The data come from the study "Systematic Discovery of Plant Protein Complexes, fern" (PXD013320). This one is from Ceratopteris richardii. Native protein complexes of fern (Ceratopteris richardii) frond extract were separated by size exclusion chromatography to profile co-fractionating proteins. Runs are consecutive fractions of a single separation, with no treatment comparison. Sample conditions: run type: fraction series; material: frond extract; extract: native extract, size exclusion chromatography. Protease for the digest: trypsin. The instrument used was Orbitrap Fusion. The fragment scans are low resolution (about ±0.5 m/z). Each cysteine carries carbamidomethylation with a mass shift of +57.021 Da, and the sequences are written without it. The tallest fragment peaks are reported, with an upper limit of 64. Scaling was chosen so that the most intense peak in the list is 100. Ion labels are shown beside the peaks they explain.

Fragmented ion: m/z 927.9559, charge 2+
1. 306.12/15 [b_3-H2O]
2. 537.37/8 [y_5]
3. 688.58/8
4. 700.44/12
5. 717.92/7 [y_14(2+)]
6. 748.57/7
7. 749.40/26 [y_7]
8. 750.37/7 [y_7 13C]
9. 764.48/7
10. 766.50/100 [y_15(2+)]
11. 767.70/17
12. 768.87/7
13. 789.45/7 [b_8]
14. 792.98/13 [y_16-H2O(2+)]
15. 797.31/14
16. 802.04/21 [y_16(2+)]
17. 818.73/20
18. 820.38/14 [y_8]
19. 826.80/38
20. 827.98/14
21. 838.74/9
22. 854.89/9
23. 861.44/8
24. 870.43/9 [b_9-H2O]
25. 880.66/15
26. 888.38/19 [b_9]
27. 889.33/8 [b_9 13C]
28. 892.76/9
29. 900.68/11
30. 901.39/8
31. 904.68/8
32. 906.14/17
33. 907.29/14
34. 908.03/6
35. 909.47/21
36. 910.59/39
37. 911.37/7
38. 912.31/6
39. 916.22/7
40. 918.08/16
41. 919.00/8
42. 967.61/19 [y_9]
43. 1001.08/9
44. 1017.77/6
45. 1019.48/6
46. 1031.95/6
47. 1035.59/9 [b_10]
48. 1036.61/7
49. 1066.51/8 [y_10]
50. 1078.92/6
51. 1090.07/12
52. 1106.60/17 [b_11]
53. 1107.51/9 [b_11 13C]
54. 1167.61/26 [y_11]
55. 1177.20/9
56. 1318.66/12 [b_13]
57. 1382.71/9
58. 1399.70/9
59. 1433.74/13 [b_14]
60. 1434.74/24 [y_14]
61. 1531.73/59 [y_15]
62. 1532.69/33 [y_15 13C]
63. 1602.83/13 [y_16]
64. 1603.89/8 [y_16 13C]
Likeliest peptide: HDAPPGLTVFAPDDGAFK
Estimated probability: 0.99
Modified residues: none; Chemical formula: C85H123N21O26; Calculated monoisotopic mass: 1853.8948 Da; Precursor error: +1.3 ppm; Share of listed intensity explained: 53%; Residues the ladder does not order: H1-D2, P5-L7, P12-D13, G15-K18